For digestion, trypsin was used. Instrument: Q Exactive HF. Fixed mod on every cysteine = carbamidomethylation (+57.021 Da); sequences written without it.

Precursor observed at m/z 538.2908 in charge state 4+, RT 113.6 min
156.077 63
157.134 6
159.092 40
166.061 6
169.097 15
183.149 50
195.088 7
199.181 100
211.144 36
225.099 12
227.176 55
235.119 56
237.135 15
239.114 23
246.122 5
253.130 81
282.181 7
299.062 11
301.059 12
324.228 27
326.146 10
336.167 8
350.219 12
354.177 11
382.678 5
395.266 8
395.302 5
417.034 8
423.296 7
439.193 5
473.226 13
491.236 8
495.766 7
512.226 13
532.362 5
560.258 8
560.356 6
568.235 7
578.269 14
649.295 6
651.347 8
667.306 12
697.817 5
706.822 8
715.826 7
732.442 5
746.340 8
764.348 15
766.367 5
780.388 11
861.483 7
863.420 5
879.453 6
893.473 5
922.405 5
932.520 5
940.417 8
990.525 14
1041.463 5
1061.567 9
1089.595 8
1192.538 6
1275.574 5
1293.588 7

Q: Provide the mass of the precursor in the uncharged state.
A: Result 2149.134 Da; calc: (m/z − 1.00728) × 4.

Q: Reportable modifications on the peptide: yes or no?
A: Negative.

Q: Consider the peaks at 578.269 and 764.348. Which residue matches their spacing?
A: The step is 186.079; tryptophan (W) has residue mass 186.079 and matches it.

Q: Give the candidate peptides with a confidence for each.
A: LLAPILVHTAEEVWSHTPH - very high, 99%

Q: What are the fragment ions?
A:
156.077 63 y1
157.134 6 ?
159.092 40 imm(W)
166.061 6 ?
169.097 15 int. AP
183.149 50 int. PI-CO
195.088 7 ?
199.181 100 a2
211.144 36 int. PI
225.099 12 int. SH
227.176 55 b2
235.119 56 y2-H2O
237.135 15 int. VH
239.114 23 int. HT
246.122 5 y4++
253.130 81 y2
282.181 7 int. LAP
299.062 11 ?
301.059 12 ?
324.228 27 int. PIL
326.146 10 int. SHT
336.167 8 y3-H2O
350.219 12 int. LVH
354.177 11 y3
382.678 5 y6++
395.266 8 b4
395.302 5 ?
417.034 8 ?
423.296 7 int. PILV
439.193 5 int. HTAE
473.226 13 y4-H2O
491.236 8 y4
495.766 7 ?
512.226 13 int. WSHT
532.362 5 ?
560.258 8 y5-H2O
560.356 6 int. PILVH
568.235 7 ?
578.269 14 y5
649.295 6 ?
651.347 8 ?
667.306 12 ?
697.817 5 ?
706.822 8 y12-H2O++
715.826 7 y12++
732.442 5 ?
746.340 8 y6-H2O
764.348 15 y6
766.367 5 ?
780.388 11 ?
861.483 7 ?
863.420 5 y7
879.453 6 ?
893.473 5 ?
922.405 5 ?
932.520 5 ?
940.417 8 ?
990.525 14 ?
1041.463 5 ?
1061.567 9 ?
1089.595 8 ?
1192.538 6 y10
1275.574 5 y11-H2O
1293.588 7 y11

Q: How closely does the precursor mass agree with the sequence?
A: The mass error is +1.0 ppm, as the calculated m/z is 538.2903.

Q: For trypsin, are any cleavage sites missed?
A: The peptide contains none.

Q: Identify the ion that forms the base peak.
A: At m/z 199.181 the ion is a2, which denotes the first 2 residues (LL), charge 1+, minus CO.

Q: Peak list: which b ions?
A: b2 and b4.